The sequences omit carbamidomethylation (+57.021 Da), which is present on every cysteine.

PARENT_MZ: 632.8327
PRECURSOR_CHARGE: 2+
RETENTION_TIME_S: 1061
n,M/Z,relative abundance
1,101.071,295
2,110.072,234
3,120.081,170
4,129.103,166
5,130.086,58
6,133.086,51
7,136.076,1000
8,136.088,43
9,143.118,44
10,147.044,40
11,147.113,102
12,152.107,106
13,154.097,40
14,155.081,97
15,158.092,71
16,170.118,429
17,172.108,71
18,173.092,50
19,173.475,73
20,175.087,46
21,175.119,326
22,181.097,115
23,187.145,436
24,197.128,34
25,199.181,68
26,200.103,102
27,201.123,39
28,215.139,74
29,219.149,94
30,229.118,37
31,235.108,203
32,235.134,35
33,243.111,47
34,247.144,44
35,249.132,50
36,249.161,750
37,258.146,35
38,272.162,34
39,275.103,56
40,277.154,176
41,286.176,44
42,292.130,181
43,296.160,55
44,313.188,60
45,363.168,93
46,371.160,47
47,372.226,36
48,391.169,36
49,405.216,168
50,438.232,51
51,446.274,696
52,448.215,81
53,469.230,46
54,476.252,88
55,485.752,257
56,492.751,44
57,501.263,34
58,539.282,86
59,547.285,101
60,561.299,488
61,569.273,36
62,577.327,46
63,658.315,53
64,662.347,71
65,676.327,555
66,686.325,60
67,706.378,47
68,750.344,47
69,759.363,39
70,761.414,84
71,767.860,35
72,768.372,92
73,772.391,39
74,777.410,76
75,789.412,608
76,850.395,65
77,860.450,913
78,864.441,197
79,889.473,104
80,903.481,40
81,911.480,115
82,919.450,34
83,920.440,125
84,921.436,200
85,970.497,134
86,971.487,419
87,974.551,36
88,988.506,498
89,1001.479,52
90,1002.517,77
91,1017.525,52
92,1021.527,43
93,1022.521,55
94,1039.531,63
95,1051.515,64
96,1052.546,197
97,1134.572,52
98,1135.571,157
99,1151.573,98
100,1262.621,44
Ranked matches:
* LYQALDDGK[+86.0368]R - 90%
Mods: hydroxyisobutyrylation on K9; Elemental formula: C55H89N15O19; Error: +3.9 ppm; Bond coverage: 8 of 9; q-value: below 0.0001; Protein: Nesprin-1 (Syne1, Q6ZWR6); Species: Mus musculus; Precursor neutral mass: 1263.651 Da; Order not fixed by the main ion series: G8-K9
Marked peaks:
175.119  y1
446.274  y3
561.299  y4
676.327  y5
789.412  y6
860.450  y7
988.506  y8
1151.573  y9
277.154  b2
405.216  b3
476.252  b4
158.092  y1-NH3
372.226  y2-NH3
658.315  y5-H2O
772.391  y6-NH3
970.497  y8-H2O
971.487  y8-NH3
485.752  y8-H2O++
249.161  a2
172.108  internal QA-CO
200.103  internal QA
201.123  internal LD-CO
229.118  internal LD
272.162  internal GK[+86.0368]
292.130  internal YQ
313.188  internal QAL
363.168  internal YQA
101.071  immonium Q
136.076  immonium Y

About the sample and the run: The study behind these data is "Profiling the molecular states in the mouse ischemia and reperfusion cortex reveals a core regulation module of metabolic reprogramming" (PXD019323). Source organism: Mus musculus. Proteins were proteolysed with trypsin. Fragmentation: HCD; instrument: Q Exactive Plus.